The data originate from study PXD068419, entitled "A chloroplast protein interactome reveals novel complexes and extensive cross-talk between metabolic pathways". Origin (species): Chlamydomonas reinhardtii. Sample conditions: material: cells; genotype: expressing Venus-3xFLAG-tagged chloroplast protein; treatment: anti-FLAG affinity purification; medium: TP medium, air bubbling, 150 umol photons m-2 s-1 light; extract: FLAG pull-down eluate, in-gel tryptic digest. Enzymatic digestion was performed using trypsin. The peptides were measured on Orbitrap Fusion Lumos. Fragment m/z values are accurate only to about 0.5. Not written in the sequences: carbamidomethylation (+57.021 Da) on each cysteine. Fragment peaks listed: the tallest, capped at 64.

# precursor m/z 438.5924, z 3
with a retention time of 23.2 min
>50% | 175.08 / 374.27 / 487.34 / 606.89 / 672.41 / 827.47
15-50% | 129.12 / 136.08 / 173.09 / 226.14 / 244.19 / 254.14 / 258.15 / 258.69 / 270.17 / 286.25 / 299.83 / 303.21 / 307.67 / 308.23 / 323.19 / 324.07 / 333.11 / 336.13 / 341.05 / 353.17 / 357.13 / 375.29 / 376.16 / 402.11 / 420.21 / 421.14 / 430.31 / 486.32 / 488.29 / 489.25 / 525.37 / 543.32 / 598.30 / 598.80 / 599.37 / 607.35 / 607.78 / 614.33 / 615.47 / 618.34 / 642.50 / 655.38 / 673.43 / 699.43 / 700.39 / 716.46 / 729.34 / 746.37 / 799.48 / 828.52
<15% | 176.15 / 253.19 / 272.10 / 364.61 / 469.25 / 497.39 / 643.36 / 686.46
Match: TGDRLVGQIAKR, probability 0.99
Molecular formula: C55H100N20O17; Error: -1.6 ppm; Backbone bonds with an ion: 9 of 11; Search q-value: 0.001; Measured neutral mass: 1312.755 Da
Interpreted peaks:
y1: 175.08
y4^2: 244.19
y2-NH3: 286.25
y2: 303.21
y5^2: 308.23
y3: 374.27
y3 iso1: 375.29
b4: 430.31
y4: 487.34
y4 iso1: 488.29
b5: 543.32
y11^2: 606.89
y5: 615.47
y6: 672.41
b7: 699.43
b7 iso1: 700.39
b8: 827.47
b8 iso1: 828.52